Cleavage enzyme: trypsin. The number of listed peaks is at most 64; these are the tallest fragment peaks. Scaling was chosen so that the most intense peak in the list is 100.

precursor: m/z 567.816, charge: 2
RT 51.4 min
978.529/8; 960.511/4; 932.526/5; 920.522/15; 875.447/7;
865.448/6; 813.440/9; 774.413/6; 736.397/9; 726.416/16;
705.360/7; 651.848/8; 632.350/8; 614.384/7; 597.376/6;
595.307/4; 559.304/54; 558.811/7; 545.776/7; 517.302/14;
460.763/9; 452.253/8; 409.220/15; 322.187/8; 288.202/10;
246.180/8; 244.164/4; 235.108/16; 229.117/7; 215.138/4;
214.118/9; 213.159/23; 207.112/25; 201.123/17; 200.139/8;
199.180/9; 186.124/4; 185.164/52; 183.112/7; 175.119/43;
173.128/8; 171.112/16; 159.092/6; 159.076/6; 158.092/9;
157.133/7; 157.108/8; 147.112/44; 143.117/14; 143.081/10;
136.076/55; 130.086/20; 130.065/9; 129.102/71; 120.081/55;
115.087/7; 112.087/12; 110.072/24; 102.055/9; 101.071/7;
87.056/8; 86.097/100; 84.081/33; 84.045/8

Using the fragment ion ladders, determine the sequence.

Neutral mass 1133.617 Da (precursor m/z 567.816, 2+).

The y ladder begins at 19.018 (water plus a proton) and is read from the C-terminus:
y1 175.119: +156.101 = R
y2 322.187: +147.068 = F
y3 409.220: +87.033 = S
y? 736.397: +327.177 = a stretch that the mass alone does not identify
y? 865.448: +129.051 = E
y? 978.529: +113.081 = L/I
What is left from the last y ion to MH+: 156.10 = R

b ladder, starting at 1.007 for a proton, read from the N-terminus:
b? 597.376: +596.369 = a stretch that the mass alone does not identify
b? 726.416: +129.040 = E
b? 813.440: +87.024 = S
b? 960.511: +147.071 = F
From: last b ion; to: whole peptide (MH+ - H2O); difference: 156.10 = R

Given the precursor mass, the b ion at 597.376 and the y ion at 736.397 break bonds that are 198.14 apart: a mass that would fit V + V

Combined: RLE[gap 198.14]ESFR. These steps give only the mass of each gap. Leu and Ile weigh the same, so both are written L.

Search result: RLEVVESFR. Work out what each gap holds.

Gap 198.14 -> VV (198.137)
Peptide mass: 1133.619 Da (calculated).

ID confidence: 0.99
Peak identities:
mz,ion
175.12,y1
322.19,y2
409.22,y3
736.40,y6
865.45,y7
978.53,y8
597.38,b5
726.42,b6
813.44,b7
960.51,b8
157.11,y1-H2O
158.09,y1-NH3
932.53,a8
558.81,parent-H2O^2+
559.30,parent-NH3^2+
84.05,immonium E-H2O
86.10,immonium L/I
102.06,immonium E
112.09,immonium R-NH3
120.08,immonium F